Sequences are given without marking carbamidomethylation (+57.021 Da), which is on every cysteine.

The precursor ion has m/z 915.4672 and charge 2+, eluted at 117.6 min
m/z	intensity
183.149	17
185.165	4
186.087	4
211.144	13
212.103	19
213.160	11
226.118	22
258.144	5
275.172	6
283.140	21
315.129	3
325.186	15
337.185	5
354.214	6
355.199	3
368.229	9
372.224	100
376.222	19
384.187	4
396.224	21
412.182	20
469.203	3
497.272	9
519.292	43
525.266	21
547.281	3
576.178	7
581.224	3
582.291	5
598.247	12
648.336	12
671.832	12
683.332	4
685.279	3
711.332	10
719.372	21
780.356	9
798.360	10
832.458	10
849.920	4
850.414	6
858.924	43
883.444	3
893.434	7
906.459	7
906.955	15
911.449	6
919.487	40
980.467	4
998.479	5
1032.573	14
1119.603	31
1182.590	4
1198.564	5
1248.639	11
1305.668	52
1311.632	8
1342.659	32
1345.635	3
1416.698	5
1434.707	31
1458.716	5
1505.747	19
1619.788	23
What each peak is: {"275.172": "y2", "372.224": "y3", "519.292": "y4", "648.336": "y5", "719.372": "y6", "832.458": "y7", "919.487": "y8", "1032.573": "y9", "1119.603": "y10", "1248.639": "y11", "1305.668": "y12", "1434.707": "y13", "1505.747": "y14", "1619.788": "y15", "858.924": "y16++", "211.144": "b2", "325.186": "b3", "396.224": "b4", "525.266": "b5", "582.291": "b6", "711.332": "b7", "798.360": "b8", "911.449": "b9", "998.479": "b10", "1182.590": "b12", "1311.632": "b13", "1458.716": "b14", "258.144": "y2-NH3", "354.214": "y3-H2O", "355.199": "y3-NH3", "1416.698": "y13-H2O", "849.920": "y16-H2O++", "850.414": "y16-NH3++", "780.356": "b8-H2O", "893.434": "b9-H2O", "980.467": "b10-H2O", "183.149": "a2", "368.229": "a4", "497.272": "a5", "683.332": "a7", "906.459": "prec-H2O++", "906.955": "prec-NH3++", "186.087": "NA internal", "212.103": "PN internal", "226.118": "PQ internal", "283.140": "PNA internal", "315.129": "NAE internal", "412.182": "PNAE internal", "469.203": "PNAEG internal", "598.247": "PNAEGE internal"}
Proposed sequence: LPNAEGESISLAEFPQK 0.99
PTMs: none
Error: -0.5 ppm
Bond coverage: 15 of 16
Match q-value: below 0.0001
Neutral mass: 1828.920 Da

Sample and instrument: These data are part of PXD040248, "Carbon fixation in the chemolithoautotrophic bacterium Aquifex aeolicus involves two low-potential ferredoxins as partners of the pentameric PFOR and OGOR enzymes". Derived from Aquifex aeolicus. Peptides were produced with trypsin as the protease. These are HCD spectra acquired on Q Exactive.